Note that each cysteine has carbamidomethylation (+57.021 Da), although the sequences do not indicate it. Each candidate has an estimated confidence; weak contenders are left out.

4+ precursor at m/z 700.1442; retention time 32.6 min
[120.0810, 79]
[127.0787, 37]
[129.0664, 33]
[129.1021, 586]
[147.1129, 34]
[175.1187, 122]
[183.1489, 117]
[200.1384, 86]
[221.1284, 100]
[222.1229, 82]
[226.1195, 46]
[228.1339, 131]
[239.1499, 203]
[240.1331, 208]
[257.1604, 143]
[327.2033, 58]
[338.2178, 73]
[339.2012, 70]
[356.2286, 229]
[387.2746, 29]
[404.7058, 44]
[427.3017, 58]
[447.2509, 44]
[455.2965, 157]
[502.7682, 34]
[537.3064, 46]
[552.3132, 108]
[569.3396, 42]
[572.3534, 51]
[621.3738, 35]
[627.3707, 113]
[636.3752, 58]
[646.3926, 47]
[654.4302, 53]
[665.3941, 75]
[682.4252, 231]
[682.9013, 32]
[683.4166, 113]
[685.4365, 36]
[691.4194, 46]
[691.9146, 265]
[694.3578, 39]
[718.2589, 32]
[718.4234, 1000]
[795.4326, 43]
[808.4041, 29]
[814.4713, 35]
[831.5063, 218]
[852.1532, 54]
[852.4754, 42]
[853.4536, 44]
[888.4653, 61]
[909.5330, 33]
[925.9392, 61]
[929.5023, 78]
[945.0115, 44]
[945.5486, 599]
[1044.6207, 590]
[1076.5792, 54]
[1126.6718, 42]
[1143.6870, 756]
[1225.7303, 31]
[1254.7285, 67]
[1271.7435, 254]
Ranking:
1) DKPLKDVIIADCGKIEVEKPFAIAK | 90%
PTMs: only the fixed ones | Formula: C127H213N31O37S | Monoisotopic mass: 2796.5459 Da | Mass error: +0.6 ppm | Bond coverage: 6 of 24 | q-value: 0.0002 | Taxon: Homo sapiens | Neutral mass: 2796.548 Da | Residues the ladder does not order: D1-K2, P3-I8, A10-D11, C12-K19, P20-A24
Assignments:
120.0810 imm. F
129.1021 y_1-H2O
147.1129 y_1
200.1384 y_2-H2O
226.1195 b_2-H2O
646.3926 y_6
795.4326 y_14²⁺
852.1532 y_23³⁺
888.4653 y_16²⁺
909.5330 b_8
945.0115 y_17²⁺
1076.5792 b_19²⁺
Another precursor seems to contribute: KQVVNIPSFIVR, 2+, precursor 700.42. Ions: y_1 175.1187, b_2 257.1604, b_3 356.2286, b_4 455.2965, b_5 569.3396, b_6 682.4252, y_6 718.4234, y_7 831.5063, y_8 945.5486, y_9 1044.6207, y_10 1143.6870, b_11 1225.7303, y_11 1271.7435

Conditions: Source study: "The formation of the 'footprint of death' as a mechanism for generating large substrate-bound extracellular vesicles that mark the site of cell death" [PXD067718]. The sample was prepared from Homo sapiens. The sample: strain: A431; treatment: BH3-mimetic cocktail (ABT-737 plus S63845); dose: 2.5 µM ABT-737, 0.5 µM S63845. Digestion protease: trypsin. Note that the data were acquired on Orbitrap Eclipse with HCD fragmentation.